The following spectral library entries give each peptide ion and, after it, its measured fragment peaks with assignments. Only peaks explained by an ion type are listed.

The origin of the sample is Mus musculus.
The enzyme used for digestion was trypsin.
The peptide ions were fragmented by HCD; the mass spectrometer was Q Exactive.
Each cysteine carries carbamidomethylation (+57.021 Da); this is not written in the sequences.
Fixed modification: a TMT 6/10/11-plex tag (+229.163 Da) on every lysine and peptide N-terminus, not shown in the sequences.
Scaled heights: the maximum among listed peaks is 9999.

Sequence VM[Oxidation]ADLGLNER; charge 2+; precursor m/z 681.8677
102.055; 377 <imm(E)>
112.087; 456 <imm(R-NH3)>
158.092; 818 <y1-NH3>
175.119; 4243 <y1>
230.170; 9999 <cleaved tag>
287.135; 420 <y2-NH3>
301.244; 7695 <a1>
304.161; 556 <y2>
329.239; 2951 <b1>
401.178; 890 <y3-NH3>
412.276; 922 <b2-CH4SO>
483.313; 568 <b3-CH4SO>
588.313; 423 <y5>
598.340; 4790 <b4-CH4SO>
649.867; 7753 <precursor-CH4SO^2>
662.337; 806 <b4>
684.369; 402 <y6-NH3>
701.394; 6249 <y6>
711.426; 599 <b5-CH4SO>
768.446; 1991 <b6-CH4SO>
832.441; 549 <b6>
881.528; 472 <b7-CH4SO>
887.462; 566 <y8>
970.495; 1999 <y9-CH4SO>
995.570; 355 <b8-CH4SO>
Reliability: very strong, 99%

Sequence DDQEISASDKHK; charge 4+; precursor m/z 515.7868
102.055; 2863 <imm(E)>
110.072; 1168 <imm(H)>
230.170; 9999 <cleaved tag>
257.171; 1064 <y2^2>
345.198; 1107 <b1>
376.275; 6323 <y1>
410.912; 636 <y7^3>
435.800; 5028 <y3^2>
460.224; 5393 <b2>
493.315; 602 <y4^2>
495.326; 626 <y2-H2O>
513.335; 1775 <y2>
536.829; 2297 <y5^2>
560.288; 940 <a3>
572.348; 1852 <y6^2>
588.283; 5388 <b3>
606.858; 558 <y7-H2O^2>
615.864; 6366 <y7^2>
672.405; 915 <y8^2>
689.329; 1868 <a4>
717.325; 7072 <b4>
Reliability: very strong, 99%

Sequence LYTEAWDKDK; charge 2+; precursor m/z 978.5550
136.076; 210 <imm(Y)>
230.170; 9999 <cleaved tag>
315.259; 2095 <a1>
343.254; 2785 <b1>
376.275; 5390 <y1>
473.292; 415 <y2-H2O>
478.322; 427 <a2>
491.303; 411 <y2>
506.317; 1728 <b2>
607.364; 1017 <b3>
736.406; 1389 <b4>
807.444; 799 <b5>
848.558; 1448 <y3>
963.588; 265 <y4>
1108.547; 672 <b7>
Reliability: very strong, 99%

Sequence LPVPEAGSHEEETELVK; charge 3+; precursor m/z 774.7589
110.072; 7450 <imm(H)>
169.134; 594 <int PV-CO>
197.104; 547 <int SH-CO>
197.129; 351 <int PV>
199.108; 408 <int PE-CO>
225.098; 634 <int SH>
227.103; 1256 <int PE>
230.170; 9999 <cleaved tag>
231.098; 352 <int ET>
239.114; 290 <int HE-CO>
249.098; 537 <int HE-H2O>
267.109; 1005 <int HE>
298.140; 958 <int PEA>
315.260; 3198 <a1>
343.254; 6347 <b1>
355.161; 381 <int PEAG>
376.276; 7006 <y1>
440.307; 798 <b2>
442.194; 327 <int PEAGS>
475.345; 3886 <y2>
511.381; 1050 <a3>
539.376; 5136 <b3>
550.309; 826 <b9-H2O^2>
559.314; 1015 <b9^2>
579.253; 296 <int PEAGSH>
588.429; 2846 <y3>
623.835; 1555 <b10^2>
688.357; 1025 <b11^2>
699.461; 345 <y4-H2O>
717.471; 1328 <y4>
737.477; 290 <a5>
752.878; 622 <b12^2>
765.471; 1592 <b5>
794.397; 470 <b13-H2O^2>
818.519; 1936 <y5>
836.509; 690 <b6>
867.923; 276 <b14^2>
883.945; 310 <y14-NH3^2>
892.450; 801 <y14^2>
893.529; 1034 <b7>
929.550; 443 <y6-H2O>
947.561; 1100 <y6>
952.567; 598 <a8>
962.553; 1161 <b8-H2O>
980.562; 2185 <b8>
1058.595; 367 <y7-H2O>
1076.604; 915 <y7>
1187.637; 293 <y8-H2O>
1205.646; 651 <y8>
Reliability: very strong, 99%

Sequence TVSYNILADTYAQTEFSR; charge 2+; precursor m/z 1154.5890
112.088; 290 <imm(R-NH3)>
120.081; 1575 <imm(F)>
136.076; 1457 <imm(Y)>
158.093; 385 <y1-NH3>
175.119; 1827 <y1>
230.170; 9999 <cleaved tag>
303.223; 2112 <a1>
331.218; 5703 <b1>
392.192; 271 <y3-NH3>
402.293; 1229 <a2>
409.220; 1237 <y3>
412.277; 870 <b2-H2O>
430.286; 2868 <b2>
489.322; 738 <a3>
499.308; 695 <b3-H2O>
517.320; 2693 <b3>
639.311; 323 <y5>
652.388; 896 <a4>
662.371; 398 <b4-H2O>
680.381; 1433 <b4>
766.429; 926 <a5>
794.426; 4299 <b5>
838.407; 620 <y7>
879.514; 861 <a6>
907.510; 2174 <b6>
1001.465; 354 <y8>
1020.592; 404 <b7>
1102.517; 2450 <y9>
1206.659; 359 <b9>
1217.547; 290 <y10>
1288.577; 794 <y11>
1401.658; 1049 <y12>
1402.667; 1089 <y12 13C>
Reliability: very strong, 99%